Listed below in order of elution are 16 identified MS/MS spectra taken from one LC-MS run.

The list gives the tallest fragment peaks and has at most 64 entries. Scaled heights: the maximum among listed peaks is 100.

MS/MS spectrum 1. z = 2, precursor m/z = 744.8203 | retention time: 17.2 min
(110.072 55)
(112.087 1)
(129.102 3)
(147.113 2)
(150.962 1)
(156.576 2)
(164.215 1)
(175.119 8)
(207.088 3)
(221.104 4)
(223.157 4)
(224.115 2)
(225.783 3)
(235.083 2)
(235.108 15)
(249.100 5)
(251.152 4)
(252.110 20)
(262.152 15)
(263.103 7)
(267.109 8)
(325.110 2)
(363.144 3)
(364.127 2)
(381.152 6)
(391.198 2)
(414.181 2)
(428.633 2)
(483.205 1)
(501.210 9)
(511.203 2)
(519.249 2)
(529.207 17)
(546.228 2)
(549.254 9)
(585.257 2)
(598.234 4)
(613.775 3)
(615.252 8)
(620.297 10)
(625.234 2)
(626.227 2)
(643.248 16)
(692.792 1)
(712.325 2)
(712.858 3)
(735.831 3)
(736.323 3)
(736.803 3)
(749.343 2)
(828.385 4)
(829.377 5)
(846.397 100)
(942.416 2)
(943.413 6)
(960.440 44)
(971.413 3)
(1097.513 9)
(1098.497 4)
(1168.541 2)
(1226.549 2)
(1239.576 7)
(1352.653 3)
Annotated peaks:
imm. H	110.072
imm. R-NH3	112.087
y1+	175.119
internal HN-CO	224.115
a2+	235.108
internal EH-H2O	249.100
internal HN	252.110
y2+	262.152
b2+	263.103
internal EH	267.109
internal EHN-H2O	363.144
internal EHN	381.152
y3+	391.198
internal FEH	414.181
a4+	501.210
y4+	519.249
b4+	529.207
y9++	549.254
internal PETQE	585.257
y10++	613.775
a5+	615.252
y5+	620.297
b5-H2O+	625.234
b5-NH3+	626.227
b5+	643.248
y6+	749.343
y7-H2O+	828.385
y7-NH3+	829.377
y7+	846.397
y8-NH3+	943.413
y8+	960.440
y10+	1226.549
Top candidate: DFEHNPETQESR
Reliability: 99%
Alternative assignments: n/a

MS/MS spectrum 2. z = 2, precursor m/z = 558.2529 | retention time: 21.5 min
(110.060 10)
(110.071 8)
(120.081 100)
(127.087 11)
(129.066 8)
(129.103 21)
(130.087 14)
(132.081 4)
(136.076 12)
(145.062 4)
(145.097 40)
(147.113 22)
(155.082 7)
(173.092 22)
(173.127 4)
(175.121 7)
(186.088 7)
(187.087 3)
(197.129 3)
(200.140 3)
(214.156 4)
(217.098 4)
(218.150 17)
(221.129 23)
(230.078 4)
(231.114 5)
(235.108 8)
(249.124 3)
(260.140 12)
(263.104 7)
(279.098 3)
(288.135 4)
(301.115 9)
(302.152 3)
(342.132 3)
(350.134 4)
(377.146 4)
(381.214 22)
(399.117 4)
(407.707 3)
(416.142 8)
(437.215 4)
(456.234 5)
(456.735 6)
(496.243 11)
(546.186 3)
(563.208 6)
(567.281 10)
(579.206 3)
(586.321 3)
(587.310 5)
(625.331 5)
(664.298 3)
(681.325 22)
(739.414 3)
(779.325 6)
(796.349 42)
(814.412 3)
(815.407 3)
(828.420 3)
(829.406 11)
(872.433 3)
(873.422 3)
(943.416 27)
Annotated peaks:
imm. F	120.081
y1-H2O+	129.103
y1-NH3+	130.087
imm. Y	136.076
a2+	145.097
y1+	147.113
b2-H2O+	155.082
b2+	173.092
internal NA	186.088
y2-H2O+	200.140
y2+	218.150
internal TF-CO	221.129
internal DN	230.078
internal TF-H2O	231.114
internal YA	235.108
internal TF	249.124
internal FD	263.104
internal DY	279.098
internal DNA	301.115
b3-H2O+	302.152
internal ADY	350.134
internal FDN	377.146
y3+	381.214
internal DNAD	416.142
y4+	496.243
y5+	567.281
y6-NH3+	664.298
y6+	681.325
y7-NH3+	779.325
y7+	796.349
y8+	943.416
Top candidate: ATFDNADYAK
Reliability: 99%
Alternative assignments: n/a

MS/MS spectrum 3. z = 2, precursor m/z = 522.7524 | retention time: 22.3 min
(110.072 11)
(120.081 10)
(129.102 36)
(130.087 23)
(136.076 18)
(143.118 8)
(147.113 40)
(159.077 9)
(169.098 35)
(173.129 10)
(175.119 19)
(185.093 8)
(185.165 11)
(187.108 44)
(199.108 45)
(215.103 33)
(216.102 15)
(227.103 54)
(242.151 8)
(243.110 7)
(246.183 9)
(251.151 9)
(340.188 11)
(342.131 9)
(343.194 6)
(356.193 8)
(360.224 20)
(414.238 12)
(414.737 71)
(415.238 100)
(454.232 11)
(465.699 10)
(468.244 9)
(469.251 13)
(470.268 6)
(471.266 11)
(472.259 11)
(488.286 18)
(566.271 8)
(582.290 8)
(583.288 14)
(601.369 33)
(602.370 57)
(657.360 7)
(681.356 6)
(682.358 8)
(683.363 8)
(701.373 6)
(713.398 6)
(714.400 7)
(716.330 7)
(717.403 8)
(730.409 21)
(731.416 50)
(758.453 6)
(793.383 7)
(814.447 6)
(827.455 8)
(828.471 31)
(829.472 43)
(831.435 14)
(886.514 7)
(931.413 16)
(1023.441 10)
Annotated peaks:
imm. F	120.081
y1-H2O+	129.102
y1-NH3+	130.087
imm. Y	136.076
y1+	147.113
a2+	173.129
y4+	454.232
y6+	716.330
y8+	931.413
Top candidate: ISQFDSGYK
Reliability: 90%
Alternative assignments: n/a

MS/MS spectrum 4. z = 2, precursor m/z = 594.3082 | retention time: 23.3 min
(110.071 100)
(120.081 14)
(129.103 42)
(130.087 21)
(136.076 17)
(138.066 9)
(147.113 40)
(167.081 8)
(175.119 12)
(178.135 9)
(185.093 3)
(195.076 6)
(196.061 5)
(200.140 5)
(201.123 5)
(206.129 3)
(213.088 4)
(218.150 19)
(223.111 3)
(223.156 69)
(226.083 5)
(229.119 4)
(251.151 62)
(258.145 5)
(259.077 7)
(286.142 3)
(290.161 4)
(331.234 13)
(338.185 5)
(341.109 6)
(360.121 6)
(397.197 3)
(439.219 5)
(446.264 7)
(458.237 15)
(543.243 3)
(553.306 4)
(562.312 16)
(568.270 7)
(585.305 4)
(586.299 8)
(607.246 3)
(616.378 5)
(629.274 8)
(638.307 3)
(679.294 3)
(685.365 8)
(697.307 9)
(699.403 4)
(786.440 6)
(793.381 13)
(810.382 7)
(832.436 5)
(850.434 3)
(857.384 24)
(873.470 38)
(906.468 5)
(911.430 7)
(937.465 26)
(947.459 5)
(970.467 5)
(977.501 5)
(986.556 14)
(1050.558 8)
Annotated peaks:
imm. H	110.071
y1-H2O+	129.103
y1-NH3+	130.087
y1+	147.113
y2-H2O+	200.140
y2-NH3+	201.123
y2+	218.150
a2+	223.156
internal LD	229.119
b2+	251.151
internal GLD	286.142
y3+	331.234
b3+	338.185
y4+	446.264
p-CH4SO++	562.312
p-H2O++	585.305
b6+	629.274
y7-CH4SO+	699.403
y8-CH4SO+	786.440
b8-CH4SO+	793.381
y8+	850.434
b8+	857.384
y9-CH4SO+	873.470
b9-CH4SO+	906.468
y9+	937.465
b9+	970.467
b10-CH4SO+	977.501
y10-CH4SO+	986.556
y10+	1050.558
Top candidate: HLSSM[+15.9949]GLDLAK
Reliability: 99%
Alternative assignments: n/a

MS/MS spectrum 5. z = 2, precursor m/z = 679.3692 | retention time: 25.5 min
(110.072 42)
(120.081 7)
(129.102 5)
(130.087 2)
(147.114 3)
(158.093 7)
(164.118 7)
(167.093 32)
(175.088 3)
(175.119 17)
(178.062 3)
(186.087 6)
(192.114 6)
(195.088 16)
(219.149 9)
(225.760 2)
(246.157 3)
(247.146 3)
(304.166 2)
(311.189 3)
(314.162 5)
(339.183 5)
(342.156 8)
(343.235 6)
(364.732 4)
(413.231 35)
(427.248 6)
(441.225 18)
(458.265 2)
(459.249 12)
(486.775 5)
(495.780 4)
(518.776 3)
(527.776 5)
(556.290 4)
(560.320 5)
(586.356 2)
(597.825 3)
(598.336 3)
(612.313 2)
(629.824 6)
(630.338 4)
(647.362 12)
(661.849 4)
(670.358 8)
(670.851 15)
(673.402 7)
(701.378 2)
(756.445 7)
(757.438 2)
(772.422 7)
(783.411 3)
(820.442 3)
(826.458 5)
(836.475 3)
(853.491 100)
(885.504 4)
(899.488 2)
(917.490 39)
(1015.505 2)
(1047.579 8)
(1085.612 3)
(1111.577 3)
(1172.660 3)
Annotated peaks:
y1-H2O+	129.102
y1-NH3+	130.087
y1+	147.114
a2+	158.093
b2+	186.087
y3+	343.235
y4+	458.265
y5+	586.356
p-H2O++	670.358
p-NH3++	670.851
y6+	701.378
y7+	772.422
y8+	885.504
b10+	1015.505
y10+	1085.612
y11+	1172.660
Top candidate: NASSLLADKDPVK
Reliability: 90%
Alternative assignments: n/a

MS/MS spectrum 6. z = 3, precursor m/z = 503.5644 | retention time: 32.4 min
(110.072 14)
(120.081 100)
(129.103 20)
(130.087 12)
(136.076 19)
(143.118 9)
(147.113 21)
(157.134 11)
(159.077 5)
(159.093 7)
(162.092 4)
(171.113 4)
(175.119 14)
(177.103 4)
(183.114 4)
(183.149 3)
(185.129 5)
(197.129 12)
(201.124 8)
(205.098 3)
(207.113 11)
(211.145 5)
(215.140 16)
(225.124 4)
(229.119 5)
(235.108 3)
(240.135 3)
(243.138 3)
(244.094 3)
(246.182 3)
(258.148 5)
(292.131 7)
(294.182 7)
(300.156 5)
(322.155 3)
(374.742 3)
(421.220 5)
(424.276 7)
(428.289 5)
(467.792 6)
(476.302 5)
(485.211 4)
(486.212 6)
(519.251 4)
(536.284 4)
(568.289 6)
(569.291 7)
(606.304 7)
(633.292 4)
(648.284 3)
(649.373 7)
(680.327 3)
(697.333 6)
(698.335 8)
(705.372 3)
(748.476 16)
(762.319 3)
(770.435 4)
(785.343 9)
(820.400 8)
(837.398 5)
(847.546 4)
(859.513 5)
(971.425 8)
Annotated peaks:
imm. H	110.072
imm. F	120.081
y1-H2O+	129.103
y1-NH3+	130.087
y1+	147.113
imm. W	159.093
a2+	207.113
b2+	235.108
y2-H2O+	258.148
b3+	292.131
y7++	486.212
y5+	648.284
y6+	785.343
y7+	971.425
Top candidate: FSGFVWHENEEK
Reliability: 99%
Alternative assignments: n/a

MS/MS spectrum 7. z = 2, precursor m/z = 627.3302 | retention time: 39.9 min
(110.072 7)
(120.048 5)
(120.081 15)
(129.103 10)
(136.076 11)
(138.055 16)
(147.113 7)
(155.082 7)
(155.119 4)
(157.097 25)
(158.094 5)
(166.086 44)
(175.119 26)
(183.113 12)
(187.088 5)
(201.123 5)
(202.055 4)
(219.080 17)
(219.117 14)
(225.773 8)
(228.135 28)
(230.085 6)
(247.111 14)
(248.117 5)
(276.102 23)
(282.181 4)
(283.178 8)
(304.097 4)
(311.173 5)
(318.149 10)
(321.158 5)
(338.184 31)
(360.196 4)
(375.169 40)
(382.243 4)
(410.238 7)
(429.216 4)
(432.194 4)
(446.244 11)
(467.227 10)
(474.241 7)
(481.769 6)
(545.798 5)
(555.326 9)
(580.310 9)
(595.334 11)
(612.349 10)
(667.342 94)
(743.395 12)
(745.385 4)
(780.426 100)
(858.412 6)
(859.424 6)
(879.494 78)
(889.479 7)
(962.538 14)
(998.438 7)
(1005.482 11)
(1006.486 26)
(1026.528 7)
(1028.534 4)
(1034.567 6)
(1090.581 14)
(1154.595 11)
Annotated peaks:
a2+	129.103
imm. Y	136.076
b2+	157.097
y1-NH3+	158.094
y1+	175.119
internal IS-H2O	183.113
internal IS	201.123
internal AM[+15.9949]	219.080
b3+	228.135
internal GAM[+15.9949]	276.102
b4-CH4SO+	311.173
internal AM[+15.9949]V	318.149
y2-NH3+	321.158
y2+	338.184
internal M[+15.9949]VI	360.196
b4+	375.169
b5-CH4SO+	410.238
a5+	446.244
y3+	467.227
b5+	474.241
y4+	580.310
p-CH4SO++	595.334
y5+	667.342
y6+	780.426
y7+	879.494
y8-CH4SO+	962.538
y8+	1026.528
y10+	1154.595
Top candidate: VGAM[+15.9949]VISLEYR
Reliability: 99%
Alternative assignments: n/a
Likely interfering peptide: VM[+15.9949]FDMGPPVSR/2 at m/z 626.30, with b2+ 247.111, y5+ 555.326, y6+ 612.349, y8+ 858.412, y9+ 1005.482

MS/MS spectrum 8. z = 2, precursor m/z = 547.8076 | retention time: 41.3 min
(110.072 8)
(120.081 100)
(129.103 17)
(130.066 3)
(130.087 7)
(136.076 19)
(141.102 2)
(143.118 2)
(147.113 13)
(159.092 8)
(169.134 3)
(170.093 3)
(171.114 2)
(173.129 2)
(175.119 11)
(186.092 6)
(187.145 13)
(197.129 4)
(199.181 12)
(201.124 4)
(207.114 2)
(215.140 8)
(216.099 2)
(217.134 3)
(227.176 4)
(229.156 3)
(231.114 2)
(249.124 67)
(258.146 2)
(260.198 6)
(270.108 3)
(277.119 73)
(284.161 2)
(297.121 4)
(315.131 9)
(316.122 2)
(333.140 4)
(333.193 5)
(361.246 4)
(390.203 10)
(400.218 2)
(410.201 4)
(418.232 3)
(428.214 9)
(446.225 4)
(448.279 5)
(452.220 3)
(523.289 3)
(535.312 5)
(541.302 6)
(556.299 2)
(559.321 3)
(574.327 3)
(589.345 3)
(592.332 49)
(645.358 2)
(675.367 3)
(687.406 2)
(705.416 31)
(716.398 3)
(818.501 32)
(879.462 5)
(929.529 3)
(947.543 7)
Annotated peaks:
imm. F	120.081
y1-H2O+	129.103
y1-NH3+	130.087
internal IG-CO	143.118
y1+	147.113
internal IG	171.114
internal TI-CO	187.145
internal TI-H2O	197.129
internal LI-CO	199.181
internal TI	215.140
internal LI	227.176
a2+	249.124
internal IGS	258.146
y2+	260.198
b2+	277.119
internal GSST	333.140
y3+	361.246
b3+	390.203
y4+	448.279
y5+	535.312
y6-H2O+	574.327
y6+	592.332
y7-H2O+	687.406
y7+	705.416
y8+	818.501
y9-H2O+	929.529
y9+	947.543
Top candidate: FELIGSSTIK
Reliability: 99%
Alternative assignments: n/a

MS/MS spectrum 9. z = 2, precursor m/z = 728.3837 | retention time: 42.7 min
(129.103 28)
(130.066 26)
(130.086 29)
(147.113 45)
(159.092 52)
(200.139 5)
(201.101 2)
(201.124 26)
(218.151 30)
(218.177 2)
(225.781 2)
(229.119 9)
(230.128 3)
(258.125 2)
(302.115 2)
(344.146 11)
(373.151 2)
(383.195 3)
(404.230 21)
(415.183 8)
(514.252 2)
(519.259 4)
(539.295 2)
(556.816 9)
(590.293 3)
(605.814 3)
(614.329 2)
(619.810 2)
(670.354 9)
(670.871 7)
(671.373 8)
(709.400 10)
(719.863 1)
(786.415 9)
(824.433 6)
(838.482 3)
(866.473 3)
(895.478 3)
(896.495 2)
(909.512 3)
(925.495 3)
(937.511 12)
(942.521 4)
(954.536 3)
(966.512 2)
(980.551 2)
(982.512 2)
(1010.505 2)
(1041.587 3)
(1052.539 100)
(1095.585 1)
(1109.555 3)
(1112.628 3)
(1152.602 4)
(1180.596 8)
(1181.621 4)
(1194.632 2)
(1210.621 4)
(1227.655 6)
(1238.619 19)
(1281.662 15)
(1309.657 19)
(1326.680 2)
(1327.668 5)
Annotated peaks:
y1-H2O+	129.103
y1-NH3+	130.086
y1+	147.113
imm. W	159.092
y2-H2O+	200.139
a2+	201.124
y2+	218.151
b2+	229.119
internal WA-CO	230.128
internal WA	258.125
internal DW	302.115
b3+	344.146
internal ADW	373.151
internal PVAD	383.195
y3+	404.230
b4+	415.183
b5+	514.252
y4+	519.259
y10++	556.816
y5+	590.293
y11-NH3++	605.814
y11++	614.329
b11++	619.810
b6+	670.354
y12++	670.871
y12++ isotope	671.373
y7+	786.415
a8+	838.482
b8+	866.473
a9+	909.512
y8-NH3+	925.495
b9+	937.511
y8+	942.521
y9+	1041.587
b10+	1052.539
y10+	1112.628
y11-NH3+	1210.621
y11+	1227.655
b11+	1238.619
a12+	1281.662
b12+	1309.657
Top candidate: DLDAVRPVADWAK
Reliability: 99%
Alternative assignments: n/a

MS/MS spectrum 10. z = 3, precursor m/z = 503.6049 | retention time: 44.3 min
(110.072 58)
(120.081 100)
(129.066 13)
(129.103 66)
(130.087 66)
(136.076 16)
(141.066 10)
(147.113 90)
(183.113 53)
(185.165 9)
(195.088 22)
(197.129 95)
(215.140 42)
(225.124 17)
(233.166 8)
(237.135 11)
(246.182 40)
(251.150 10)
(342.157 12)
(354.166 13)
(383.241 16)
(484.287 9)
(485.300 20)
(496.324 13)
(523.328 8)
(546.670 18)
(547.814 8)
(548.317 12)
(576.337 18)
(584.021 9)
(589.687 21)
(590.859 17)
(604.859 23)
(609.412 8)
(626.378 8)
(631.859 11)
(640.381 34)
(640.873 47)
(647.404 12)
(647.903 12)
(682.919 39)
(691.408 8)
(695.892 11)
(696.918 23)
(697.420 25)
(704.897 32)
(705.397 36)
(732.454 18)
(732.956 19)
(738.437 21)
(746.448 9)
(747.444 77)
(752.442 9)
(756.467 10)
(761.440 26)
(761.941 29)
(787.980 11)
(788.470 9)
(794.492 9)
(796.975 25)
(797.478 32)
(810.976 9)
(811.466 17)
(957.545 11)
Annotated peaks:
imm. H	110.072
imm. F	120.081
y1-H2O+	129.103
y1-NH3+	130.087
imm. Y	136.076
y1+	147.113
a2+	183.113
y2+	246.182
internal FGH	342.157
y3+	383.241
y4+	496.324
y9++	547.814
y5+	609.412
y7+	794.492
y8+	957.545
Top candidate: [-17.0265]-QVFGHYGQLLHVK
Reliability: 99%
Alternative assignments: n/a

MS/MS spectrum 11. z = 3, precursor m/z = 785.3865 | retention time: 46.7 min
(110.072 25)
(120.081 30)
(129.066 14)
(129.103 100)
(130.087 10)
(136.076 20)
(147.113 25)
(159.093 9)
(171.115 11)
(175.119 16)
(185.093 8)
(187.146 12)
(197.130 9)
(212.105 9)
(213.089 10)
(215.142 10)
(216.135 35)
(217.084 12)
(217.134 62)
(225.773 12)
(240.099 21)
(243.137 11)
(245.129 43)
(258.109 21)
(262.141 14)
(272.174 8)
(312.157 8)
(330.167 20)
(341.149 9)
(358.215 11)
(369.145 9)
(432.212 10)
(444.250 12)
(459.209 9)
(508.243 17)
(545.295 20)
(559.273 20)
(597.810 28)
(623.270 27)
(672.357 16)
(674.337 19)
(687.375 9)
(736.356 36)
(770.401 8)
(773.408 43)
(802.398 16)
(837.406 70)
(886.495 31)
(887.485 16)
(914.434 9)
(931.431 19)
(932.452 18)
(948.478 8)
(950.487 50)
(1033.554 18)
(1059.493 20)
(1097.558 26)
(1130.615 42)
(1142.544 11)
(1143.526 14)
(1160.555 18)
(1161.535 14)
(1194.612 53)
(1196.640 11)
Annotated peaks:
imm. F	120.081
y1-H2O+	129.103
y1-NH3+	130.087
y1+	147.113
internal LT-CO	187.146
internal LT-H2O	197.130
internal LT	215.142
b2+	216.135
internal SE	217.084
internal PF-CO	217.134
internal EQ-H2O	240.099
internal EL	243.137
internal PF	245.129
internal EQ	258.109
y2+	262.141
internal SEL-H2O	312.157
internal SEL	330.167
internal PFL	358.215
b4+	432.212
y4-CH4SO+	444.250
internal SELE	459.209
y4+	508.243
b5+	545.295
y5-CH4SO+	559.273
y10++	597.810
y5+	623.270
y6-CH4SO+	672.357
b6+	674.337
internal PFLTLD	687.375
y6+	736.356
y7-CH4SO+	773.408
b7+	802.398
y7+	837.406
y8-CH4SO+	886.495
b8+	931.431
y8+	950.487
y9-CH4SO+	1033.554
b9+	1059.493
y9+	1097.558
y10-CH4SO+	1130.615
b10-H2O+	1142.544
b10-NH3+	1143.526
b10+	1160.555
y10+	1194.612
Top candidate: SKSELEQEQTPFLTLDM[+15.9949]VDK
Reliability: 99%
Alternative assignments: n/a

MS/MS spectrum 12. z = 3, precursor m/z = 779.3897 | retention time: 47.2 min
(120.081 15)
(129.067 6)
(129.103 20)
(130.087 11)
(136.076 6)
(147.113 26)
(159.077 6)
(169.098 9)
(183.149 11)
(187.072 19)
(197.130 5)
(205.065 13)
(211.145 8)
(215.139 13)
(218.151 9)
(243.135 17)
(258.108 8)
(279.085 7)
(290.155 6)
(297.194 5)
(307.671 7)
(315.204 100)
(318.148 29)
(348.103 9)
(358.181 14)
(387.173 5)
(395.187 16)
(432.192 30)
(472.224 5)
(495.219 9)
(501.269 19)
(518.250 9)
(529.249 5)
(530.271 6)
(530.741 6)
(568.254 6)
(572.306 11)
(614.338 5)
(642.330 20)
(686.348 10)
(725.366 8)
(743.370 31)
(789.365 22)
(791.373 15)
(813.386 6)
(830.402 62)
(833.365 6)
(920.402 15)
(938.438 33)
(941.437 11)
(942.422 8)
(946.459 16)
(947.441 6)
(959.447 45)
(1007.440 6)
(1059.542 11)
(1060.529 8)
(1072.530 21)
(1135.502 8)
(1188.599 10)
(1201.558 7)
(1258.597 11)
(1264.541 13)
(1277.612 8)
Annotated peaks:
imm. F	120.081
y1-H2O+	129.103
y1-NH3+	130.087
imm. Y	136.076
y1+	147.113
b8++	518.250
y9++	530.271
y11-H2O++	642.330
b6+	791.373
b7+	938.438
y8+	946.459
y9+	1059.542
y10+	1188.599
b10+	1277.612
Top candidate: INDRYEFPLELDLDRENGK
Reliability: 90%
Alternative assignments: n/a
Likely interfering peptide: M[+15.9949]GINPIM[+15.9949]MSAGELESGNAGEPAK/3 at m/z 779.36, with b2+ 205.065, y2+ 218.151, y3+ 315.204, b3+ 318.148, b4+ 432.192, y5+ 501.269, y6+ 572.306, y7+ 686.348, y8+ 743.370, b7+ 789.365, y9+ 830.402, b8+ 920.402, y10+ 959.447, b9+ 1007.440, y11+ 1072.530, b11+ 1135.502, y13+ 1258.597, b12+ 1264.541

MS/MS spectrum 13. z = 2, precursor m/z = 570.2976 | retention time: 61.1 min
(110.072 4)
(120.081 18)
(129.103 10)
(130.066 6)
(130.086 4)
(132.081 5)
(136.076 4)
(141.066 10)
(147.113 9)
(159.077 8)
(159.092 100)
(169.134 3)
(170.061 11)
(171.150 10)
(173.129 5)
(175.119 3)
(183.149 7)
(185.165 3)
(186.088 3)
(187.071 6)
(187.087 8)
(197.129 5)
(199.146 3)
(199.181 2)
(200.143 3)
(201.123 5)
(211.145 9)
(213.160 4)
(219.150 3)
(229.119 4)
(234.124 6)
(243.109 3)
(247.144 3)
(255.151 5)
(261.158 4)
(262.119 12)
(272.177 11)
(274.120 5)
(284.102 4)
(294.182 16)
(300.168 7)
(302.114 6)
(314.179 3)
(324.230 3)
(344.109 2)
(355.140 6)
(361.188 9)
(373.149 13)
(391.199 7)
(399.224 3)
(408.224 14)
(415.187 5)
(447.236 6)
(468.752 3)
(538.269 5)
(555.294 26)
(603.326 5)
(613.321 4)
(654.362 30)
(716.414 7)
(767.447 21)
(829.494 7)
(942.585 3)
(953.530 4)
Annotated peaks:
imm. F	120.081
y1-H2O+	129.103
y1-NH3+	130.086
y1+	147.113
a2+	159.077
imm. W	159.092
internal LV-CO	185.165
b2+	187.071
internal LV	213.160
internal VF-CO	219.150
internal FN-CO	234.124
internal VF	247.144
internal FN	262.119
internal DW-CO	274.120
y2+	294.182
internal DW	302.114
b3-H2O+	355.140
internal VFN	361.188
b3+	373.149
y3-NH3+	391.199
y3+	408.224
y7-NH3++	468.752
y4-NH3+	538.269
y4+	555.294
y5+	654.362
y6+	767.447
y7+	953.530
Top candidate: ADWLVFNFK
Reliability: 99%
Alternative assignments: n/a
Likely interfering peptide: VPLILGVWGGK/2 at m/z 569.85, with b2+ 197.129, y3+ 261.158, y4+ 447.236, y6+ 603.326, y7+ 716.414, y8+ 829.494, y9+ 942.585

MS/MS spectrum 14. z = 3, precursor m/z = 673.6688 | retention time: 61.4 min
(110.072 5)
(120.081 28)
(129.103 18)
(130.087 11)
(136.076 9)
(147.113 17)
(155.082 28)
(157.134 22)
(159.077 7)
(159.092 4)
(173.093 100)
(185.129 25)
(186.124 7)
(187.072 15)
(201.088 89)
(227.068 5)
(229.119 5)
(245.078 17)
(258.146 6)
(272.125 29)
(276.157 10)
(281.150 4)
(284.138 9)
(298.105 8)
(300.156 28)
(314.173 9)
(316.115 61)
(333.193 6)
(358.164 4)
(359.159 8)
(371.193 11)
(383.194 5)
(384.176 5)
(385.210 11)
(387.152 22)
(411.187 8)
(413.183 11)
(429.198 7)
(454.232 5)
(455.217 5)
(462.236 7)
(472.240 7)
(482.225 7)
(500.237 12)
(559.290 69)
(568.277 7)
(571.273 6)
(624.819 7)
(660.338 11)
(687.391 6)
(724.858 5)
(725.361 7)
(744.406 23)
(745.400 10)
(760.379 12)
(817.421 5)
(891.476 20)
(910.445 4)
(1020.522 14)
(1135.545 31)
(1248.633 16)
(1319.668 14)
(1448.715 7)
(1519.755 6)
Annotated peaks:
imm. F	120.081
y1-H2O+	129.103
y1-NH3+	130.087
y1+	147.113
internal AL-CO	157.134
internal DA-CO	159.077
imm. W	159.092
a2+	173.093
internal AL	185.129
internal GK	186.124
internal DA	187.072
b2+	201.088
internal ED-H2O	227.068
internal LD	229.119
internal ED	245.078
y2-H2O+	258.146
internal AEA	272.125
y2+	276.157
internal PW	284.138
b3-H2O+	298.105
internal DAL	300.156
internal LAE	314.173
b3+	316.115
internal FGK	333.193
internal LDE	358.164
a4+	359.159
internal DALA	371.193
internal ALAE	385.210
b4+	387.152
internal PWE	413.183
internal EDAL	429.198
y3+	462.236
a5+	472.240
b5-H2O+	482.225
b5+	500.237
y4+	559.290
y9++	568.277
b6+	571.273
y10++	624.819
y11++	660.338
y5+	687.391
y12++	724.858
y12++ isotope	725.361
y6+	744.406
y13++	760.379
y7+	891.476
y8+	1020.522
y9+	1135.545
y10+	1248.633
y11+	1319.668
y12+	1448.715
y13+	1519.755
Top candidate: AEDALAEALDEFGKPWEK
Reliability: 90%
Alternative assignments: n/a

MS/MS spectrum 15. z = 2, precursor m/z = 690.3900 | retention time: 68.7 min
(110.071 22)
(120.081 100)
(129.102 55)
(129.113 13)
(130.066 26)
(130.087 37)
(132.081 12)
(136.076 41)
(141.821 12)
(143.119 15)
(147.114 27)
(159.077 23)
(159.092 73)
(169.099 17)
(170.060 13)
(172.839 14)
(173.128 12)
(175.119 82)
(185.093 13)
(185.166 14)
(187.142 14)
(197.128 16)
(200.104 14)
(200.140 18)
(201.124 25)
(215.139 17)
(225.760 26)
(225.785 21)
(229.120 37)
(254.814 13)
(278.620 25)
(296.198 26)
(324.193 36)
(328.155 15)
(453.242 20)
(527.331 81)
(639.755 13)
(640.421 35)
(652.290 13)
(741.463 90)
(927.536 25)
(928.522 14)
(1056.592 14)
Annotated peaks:
imm. R	129.113
imm. W	159.092
internal PA	169.099
y1+	175.119
a2+	197.128
internal VE-CO	201.124
internal TL	215.139
internal VE	229.120
a3+	296.198
b3+	324.193
b4+	453.242
y5+	527.331
y6+	640.421
y7+	741.463
y8+	927.536
y9+	1056.592
Top candidate: [-17.0265]-QLVEWTLPALAR
Reliability: 99%
Alternative assignments: n/a

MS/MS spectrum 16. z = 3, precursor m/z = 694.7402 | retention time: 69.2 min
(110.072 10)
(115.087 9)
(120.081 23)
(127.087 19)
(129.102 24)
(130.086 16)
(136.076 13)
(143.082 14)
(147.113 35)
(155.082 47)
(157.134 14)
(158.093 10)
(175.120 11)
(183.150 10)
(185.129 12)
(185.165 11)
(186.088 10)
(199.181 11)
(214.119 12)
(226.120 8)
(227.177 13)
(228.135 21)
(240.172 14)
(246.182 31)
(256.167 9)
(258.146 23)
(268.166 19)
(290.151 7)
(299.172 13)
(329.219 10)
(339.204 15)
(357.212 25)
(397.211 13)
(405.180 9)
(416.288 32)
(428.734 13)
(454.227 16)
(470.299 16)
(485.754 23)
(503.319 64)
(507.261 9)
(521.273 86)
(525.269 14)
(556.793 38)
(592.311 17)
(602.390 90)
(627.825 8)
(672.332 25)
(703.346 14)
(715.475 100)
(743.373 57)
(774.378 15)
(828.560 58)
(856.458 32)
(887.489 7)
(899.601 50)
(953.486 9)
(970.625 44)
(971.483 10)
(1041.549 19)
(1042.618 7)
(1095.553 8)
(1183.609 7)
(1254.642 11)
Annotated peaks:
internal AA-CO	115.087
imm. F	120.081
a2+	127.087
y1-H2O+	129.102
y1-NH3+	130.086
internal AA	143.082
y1+	147.113
b2+	155.082
internal IA-CO	157.134
internal NA-CO	158.093
internal IA	185.129
internal NA	186.088
internal LL-CO	199.181
internal AAA	214.119
internal LL	227.177
internal LN	228.135
a3+	240.172
y2+	246.182
internal AAL	256.167
internal SGL	258.146
b3+	268.166
internal AFA	290.151
internal ALN	299.172
b4+	339.204
internal LVSG	357.212
internal PIAD	397.211
internal ADAF	405.180
y4+	416.288
b5+	454.227
y5+	503.319
b6-H2O+	507.261
b6+	525.269
y6+	602.390
b7+	672.332
y7+	715.475
b8+	743.373
y8+	828.560
b9+	856.458
y9+	899.601
b10-NH3+	953.486
y10+	970.625
b11+	1041.549
b12-NH3+	1095.553
b13+	1183.609
b14+	1254.642
Top candidate: GPIADAFALNAAAALLVSGLVK
Reliability: 95%
Alternative assignments: n/a

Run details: Digestion of the proteins employed trypsin. The spectra were recorded with HCD fragmentation.